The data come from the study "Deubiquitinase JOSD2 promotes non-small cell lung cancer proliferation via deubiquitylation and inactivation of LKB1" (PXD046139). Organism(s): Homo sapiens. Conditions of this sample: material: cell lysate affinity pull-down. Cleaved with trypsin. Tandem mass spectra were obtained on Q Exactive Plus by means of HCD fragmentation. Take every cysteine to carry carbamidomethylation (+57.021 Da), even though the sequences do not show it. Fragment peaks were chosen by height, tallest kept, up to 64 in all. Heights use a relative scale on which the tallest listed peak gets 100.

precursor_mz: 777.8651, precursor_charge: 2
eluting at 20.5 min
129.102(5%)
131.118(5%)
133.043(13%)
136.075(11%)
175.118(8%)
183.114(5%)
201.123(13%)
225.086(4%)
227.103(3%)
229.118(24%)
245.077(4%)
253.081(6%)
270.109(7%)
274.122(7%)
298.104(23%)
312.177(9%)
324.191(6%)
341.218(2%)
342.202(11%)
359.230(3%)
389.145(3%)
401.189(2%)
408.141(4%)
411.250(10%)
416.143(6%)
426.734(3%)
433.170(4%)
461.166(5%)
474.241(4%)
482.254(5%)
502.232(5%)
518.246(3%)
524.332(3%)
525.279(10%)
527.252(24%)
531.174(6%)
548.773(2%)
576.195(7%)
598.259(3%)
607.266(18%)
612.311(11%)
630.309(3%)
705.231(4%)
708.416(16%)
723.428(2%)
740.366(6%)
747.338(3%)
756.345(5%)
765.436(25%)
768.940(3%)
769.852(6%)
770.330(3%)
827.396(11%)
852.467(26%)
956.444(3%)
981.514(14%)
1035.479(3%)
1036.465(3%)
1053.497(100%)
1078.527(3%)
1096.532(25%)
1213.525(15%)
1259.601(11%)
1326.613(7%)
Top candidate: EVLCPESQSPN(-nh3)GVR, 70%; alternatively other, 30%
Fragment ions:
* 175.118 = y1
* 525.279 = y5
* 612.311 = y6
* 740.366 = y7
* 827.396 = y8
* 956.444 = y9
* 1053.497 = y10
* 527.252 = y10++
* 1213.525 = y11
* 607.266 = y11++
* 1326.613 = y12
* 229.118 = b2
* 342.202 = b3
* 502.232 = b4
* 1035.479 = y10-H2O
* 1036.465 = y10-NH3
* 518.246 = y10-H2O++
* 598.259 = y11-H2O++
* 324.191 = b3-H2O
* 201.123 = a2
* 474.241 = a4
* 227.103 = int. PE
* 274.122 = int. LC
* 133.043 = Imm-C(cam)